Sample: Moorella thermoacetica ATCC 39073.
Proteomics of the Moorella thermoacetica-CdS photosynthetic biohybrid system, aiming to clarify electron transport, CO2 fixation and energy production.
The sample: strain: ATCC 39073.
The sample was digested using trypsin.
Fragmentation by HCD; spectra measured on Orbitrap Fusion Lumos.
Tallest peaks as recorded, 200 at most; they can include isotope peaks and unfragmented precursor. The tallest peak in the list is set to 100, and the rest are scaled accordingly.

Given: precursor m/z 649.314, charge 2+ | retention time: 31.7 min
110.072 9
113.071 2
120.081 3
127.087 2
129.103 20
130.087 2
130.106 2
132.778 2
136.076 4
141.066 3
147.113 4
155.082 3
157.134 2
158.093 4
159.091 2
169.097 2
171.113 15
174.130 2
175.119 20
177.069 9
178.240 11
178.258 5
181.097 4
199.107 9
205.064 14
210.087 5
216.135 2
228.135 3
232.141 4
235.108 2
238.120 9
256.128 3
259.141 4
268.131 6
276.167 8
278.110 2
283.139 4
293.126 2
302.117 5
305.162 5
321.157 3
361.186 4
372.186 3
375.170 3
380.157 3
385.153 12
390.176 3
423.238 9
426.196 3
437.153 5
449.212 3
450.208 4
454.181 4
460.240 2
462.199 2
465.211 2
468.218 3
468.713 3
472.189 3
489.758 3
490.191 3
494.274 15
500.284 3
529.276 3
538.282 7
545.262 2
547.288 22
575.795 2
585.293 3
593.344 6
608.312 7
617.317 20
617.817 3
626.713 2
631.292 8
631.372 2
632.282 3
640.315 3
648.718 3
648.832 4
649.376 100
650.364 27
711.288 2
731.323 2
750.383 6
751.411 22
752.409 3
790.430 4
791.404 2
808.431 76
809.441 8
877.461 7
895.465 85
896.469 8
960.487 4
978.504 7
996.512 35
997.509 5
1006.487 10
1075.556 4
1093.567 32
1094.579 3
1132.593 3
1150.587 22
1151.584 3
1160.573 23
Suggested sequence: M(+15.99)GPTSGTGVAFTR
Conf.: 0.99
Mods: oxidation on M1
Chemical formula: C54H88N16O19S
Matched intensity: 60%
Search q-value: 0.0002
Observed mass: 1296.613 Da
Cleavage: one end was not made by the enzyme
Stretches of unproven order: T7-G8
Assignments:
y9: 895.47
y8: 808.43
y10: 996.51
y11: 1093.57
y12: 1150.59
y11++: 547.29
y7: 751.41
y1: 175.12
p-CH4SO++: 617.32
y4: 494.27
VA internal: 171.11
b2: 205.06
b4-H2O: 385.15
PT internal: 199.11
b3-CH4SO: 238.12
a2: 177.07
y3: 423.24
y9 isotope: 896.47
y2: 276.17
y8 isotope: 809.44
y10-H2O: 978.50
y9-H2O: 877.46
y11-H2O++: 538.28
y5: 593.34
b3: 302.12
y10 isotope: 997.51
y8-H2O: 790.43
y2-NH3: 259.14
y11-H2O: 1075.56
PT-H2O internal: 181.10
y1-NH3: 158.09
y10-H2O++: 489.76
b5-H2O: 472.19
p-H2O++: 640.32
p-CH4SO++ isotope: 617.82
y12 isotope: 1151.58
imm. F: 120.08
b2-CH4SO: 141.07
GPT internal: 256.13
b5-CH4SO: 426.20
y11 isotope: 1094.58
GP internal: 155.08
y7 isotope: 752.41
GVA internal: 228.14
y12++: 575.80
y8-NH3: 791.40
GP-CO internal: 127.09